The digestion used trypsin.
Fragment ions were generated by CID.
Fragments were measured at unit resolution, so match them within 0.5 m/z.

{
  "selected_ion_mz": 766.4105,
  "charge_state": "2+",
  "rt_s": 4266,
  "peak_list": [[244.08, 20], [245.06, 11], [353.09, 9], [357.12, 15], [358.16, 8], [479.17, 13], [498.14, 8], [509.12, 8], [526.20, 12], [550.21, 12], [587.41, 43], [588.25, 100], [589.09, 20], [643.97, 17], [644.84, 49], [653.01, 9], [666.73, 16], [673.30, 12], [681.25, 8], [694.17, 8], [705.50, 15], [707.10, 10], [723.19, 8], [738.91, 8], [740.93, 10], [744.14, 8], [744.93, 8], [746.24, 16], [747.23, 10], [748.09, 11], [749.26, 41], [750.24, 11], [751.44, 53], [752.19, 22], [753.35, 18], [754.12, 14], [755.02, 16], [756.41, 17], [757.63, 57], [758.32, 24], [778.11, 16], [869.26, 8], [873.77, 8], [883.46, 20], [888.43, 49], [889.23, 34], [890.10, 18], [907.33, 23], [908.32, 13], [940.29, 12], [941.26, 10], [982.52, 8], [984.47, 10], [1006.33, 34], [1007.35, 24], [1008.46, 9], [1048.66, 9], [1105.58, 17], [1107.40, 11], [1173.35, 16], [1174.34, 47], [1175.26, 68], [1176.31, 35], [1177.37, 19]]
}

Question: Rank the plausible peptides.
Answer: GIGQAVVEDLAGFGAK
Confidence: 0.99
Other contenders: none close

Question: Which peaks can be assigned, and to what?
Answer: 479.17 -> y5, 498.14 -> a6, 509.12 -> b6-17, 526.20 -> b6, 550.21 -> y6, 653.01 -> y13^2+, 681.25 -> y14^2+, 757.63 -> p-18^2+, 778.11 -> y8, 869.26 -> b9, 907.33 -> y9, 908.32 -> y9 iso1, 982.52 -> b10, 1006.33 -> y10, 1007.35 -> y10 iso1, 1105.58 -> y11

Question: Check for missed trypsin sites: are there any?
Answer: None were missed.